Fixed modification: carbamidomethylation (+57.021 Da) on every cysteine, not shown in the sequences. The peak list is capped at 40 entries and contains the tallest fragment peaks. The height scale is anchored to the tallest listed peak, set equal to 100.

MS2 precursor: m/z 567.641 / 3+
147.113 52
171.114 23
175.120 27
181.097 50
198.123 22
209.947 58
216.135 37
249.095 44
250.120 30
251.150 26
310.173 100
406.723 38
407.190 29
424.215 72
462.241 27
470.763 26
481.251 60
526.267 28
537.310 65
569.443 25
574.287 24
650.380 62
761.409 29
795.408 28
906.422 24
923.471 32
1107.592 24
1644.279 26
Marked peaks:
y1	147.113
internal-LG	171.114
b2-H2O	198.123
b2	216.135
internal-HL	251.150
y2	310.173
y3-NH3	407.190
y3	424.215
b9++	462.241
b4	481.251
b10++	526.267
y4	537.310
b11-NH3++	574.287
y5	650.380
y6-NH3	761.409
b8	795.408
b9	923.471
y10	1107.592
First choice: SKQHLGGSQQLLNYK [almost certain, 99%]
PTMs: none
Molecular formula: C74H121N23O23
Species: Homo sapiens
Measured neutral mass: 1699.901 Da

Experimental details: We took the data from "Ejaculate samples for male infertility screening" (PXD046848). Source organism: Homo sapiens. The study compares the proteome of whole ejaculate with the proteomes of seminal plasma and spermatozoa separated from the same ejaculate. The aim is to judge whether ejaculate can serve as a simple specimen for protein markers of male fertility. Semen came from three healthy normozoospermic fertile donors; each fraction was measured by label-free shotgun proteomics with technical replicate injections. Experimental condition: material: whole ejaculate; clinical group: healthy normozoospermic fertile. Digest: trypsin. The instrument used was Q Exactive HF.